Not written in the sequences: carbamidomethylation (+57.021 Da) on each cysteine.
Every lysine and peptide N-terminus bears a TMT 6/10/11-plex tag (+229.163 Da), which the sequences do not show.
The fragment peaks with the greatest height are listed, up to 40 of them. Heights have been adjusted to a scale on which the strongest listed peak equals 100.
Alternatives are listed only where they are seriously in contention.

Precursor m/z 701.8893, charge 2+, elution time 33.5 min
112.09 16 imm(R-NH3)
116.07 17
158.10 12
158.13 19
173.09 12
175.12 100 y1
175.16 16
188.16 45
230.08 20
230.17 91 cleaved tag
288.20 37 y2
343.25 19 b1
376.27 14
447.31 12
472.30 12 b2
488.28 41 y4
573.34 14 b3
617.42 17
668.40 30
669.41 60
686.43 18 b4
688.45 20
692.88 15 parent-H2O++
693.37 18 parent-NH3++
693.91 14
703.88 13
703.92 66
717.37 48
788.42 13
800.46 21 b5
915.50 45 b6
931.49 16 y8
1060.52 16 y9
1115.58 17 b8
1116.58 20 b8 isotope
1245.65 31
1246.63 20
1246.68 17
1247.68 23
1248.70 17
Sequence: LETLNDAELR 99%
Modified residues: only the fixed ones
Molecular formula: C57[13C]4H104N15[15N]O21
Calculated mass: 1401.7666 Da
Share of listed intensity explained: 48%
Bond coverage: 8 of 9
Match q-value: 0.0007
From protein: Uncharacterized protein (HaLaN_32149, A0A6A0AKM5)
Observed mass: 1401.764 Da
Residues the ladder does not order: A7-E8

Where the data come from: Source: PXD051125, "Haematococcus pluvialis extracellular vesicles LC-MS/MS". Sample conditions: organism: Haematococcus pluvialis; material: extracellular vesicles from culture medium; treatment: high light (350 µmol/m2/s) and sodium acetate (45 mM) stress; extract: exosome protein extraction kit, tryptic peptides; method: TMT labelling, HPLC fractionation, LC-MS/MS. Enzymatic digestion was performed using trypsin.